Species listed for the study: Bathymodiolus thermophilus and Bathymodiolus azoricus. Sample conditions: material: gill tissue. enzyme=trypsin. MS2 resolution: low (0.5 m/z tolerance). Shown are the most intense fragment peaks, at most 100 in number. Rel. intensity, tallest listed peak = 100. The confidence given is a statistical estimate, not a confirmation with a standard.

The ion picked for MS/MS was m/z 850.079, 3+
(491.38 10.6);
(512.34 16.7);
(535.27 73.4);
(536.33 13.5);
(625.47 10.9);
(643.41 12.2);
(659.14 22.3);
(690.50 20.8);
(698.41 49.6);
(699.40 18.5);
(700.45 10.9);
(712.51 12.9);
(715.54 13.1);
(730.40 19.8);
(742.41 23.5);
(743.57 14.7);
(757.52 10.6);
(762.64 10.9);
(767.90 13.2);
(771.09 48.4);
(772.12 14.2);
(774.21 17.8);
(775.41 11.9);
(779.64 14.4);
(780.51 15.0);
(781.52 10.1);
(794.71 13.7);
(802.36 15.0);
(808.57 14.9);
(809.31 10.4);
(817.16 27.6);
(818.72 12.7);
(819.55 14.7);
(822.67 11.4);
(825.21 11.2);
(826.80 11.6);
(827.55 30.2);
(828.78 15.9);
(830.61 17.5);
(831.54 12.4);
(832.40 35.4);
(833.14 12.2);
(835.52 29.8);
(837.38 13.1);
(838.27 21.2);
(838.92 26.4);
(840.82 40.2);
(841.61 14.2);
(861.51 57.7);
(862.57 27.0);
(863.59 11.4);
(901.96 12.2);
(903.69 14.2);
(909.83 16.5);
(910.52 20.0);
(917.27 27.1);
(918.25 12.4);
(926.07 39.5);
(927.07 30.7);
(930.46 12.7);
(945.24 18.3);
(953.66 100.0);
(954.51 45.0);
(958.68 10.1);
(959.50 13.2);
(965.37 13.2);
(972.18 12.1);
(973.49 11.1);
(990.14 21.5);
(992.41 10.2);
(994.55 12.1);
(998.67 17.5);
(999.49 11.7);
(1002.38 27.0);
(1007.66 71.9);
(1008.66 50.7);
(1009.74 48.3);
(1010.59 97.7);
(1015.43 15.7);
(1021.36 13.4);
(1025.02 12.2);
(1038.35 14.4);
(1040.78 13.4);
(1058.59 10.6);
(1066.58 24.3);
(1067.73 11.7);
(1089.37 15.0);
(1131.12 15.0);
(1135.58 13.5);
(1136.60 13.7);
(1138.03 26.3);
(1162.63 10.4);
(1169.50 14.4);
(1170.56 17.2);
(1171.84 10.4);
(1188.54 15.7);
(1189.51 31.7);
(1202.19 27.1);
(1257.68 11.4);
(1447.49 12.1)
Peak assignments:
- 535.27: y4
- 698.41: y5
- 861.51: y6
- 1136.60: y8
- 690.50: y10++
- 953.66: y15++
- 1066.58: y17++
- 1131.12: y18++
- 1188.54: y19++
- 643.41: b6
- 730.40: b7
- 1169.50: b11
- 771.09: b14++
- 926.07: b16++
- 1007.66: b17++
- 512.34: b5-H2O
- 536.33: y4 isotope
- 699.40: y5 isotope
- 862.57: y6 isotope
Leading candidate: TADELLSNPDIKDQFYYPYQK [0.99]
Mods: none
Cleavages seen: 11 of 20
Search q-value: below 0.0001
Observed mass: 2547.215 Da
Stretches of unproven order: T1-A2, N8-I11, K12-D13, P18-K21